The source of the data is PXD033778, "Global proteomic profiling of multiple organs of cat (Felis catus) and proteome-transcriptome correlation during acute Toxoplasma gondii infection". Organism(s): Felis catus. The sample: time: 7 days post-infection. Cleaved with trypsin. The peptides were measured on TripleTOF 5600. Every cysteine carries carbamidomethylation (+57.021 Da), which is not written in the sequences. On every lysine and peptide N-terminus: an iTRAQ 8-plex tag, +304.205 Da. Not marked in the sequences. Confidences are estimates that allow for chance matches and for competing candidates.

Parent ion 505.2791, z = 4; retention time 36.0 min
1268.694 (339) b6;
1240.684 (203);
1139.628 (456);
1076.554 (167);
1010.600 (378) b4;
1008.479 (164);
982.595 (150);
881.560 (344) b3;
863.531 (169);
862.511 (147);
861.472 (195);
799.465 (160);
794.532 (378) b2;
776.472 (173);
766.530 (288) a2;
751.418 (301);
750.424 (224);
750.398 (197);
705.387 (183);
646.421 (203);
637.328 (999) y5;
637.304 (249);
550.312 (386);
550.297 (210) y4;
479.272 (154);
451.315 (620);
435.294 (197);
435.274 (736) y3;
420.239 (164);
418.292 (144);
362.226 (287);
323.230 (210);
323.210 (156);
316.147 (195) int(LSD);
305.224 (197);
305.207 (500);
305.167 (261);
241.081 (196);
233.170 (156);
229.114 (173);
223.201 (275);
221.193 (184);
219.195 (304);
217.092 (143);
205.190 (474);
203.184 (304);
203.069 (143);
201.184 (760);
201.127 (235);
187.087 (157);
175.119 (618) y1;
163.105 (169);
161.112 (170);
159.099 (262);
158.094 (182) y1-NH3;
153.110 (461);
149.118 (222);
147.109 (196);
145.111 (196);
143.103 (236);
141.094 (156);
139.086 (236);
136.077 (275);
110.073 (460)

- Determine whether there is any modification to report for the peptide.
  No reportable modification.

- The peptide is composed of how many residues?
  The peptide has 12 residues.

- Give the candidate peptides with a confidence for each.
  GKSEEELSDLFR - 0.99

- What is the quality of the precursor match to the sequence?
  Calc. m/z 505.2808, error -3.4 ppm.

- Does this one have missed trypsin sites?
  Missed cleavages: 1; C-terminal to K2.

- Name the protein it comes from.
  Troponin C, slow skeletal and cardiac muscles (TNNC1, A0ABI8A9P0), residues 147 to 158.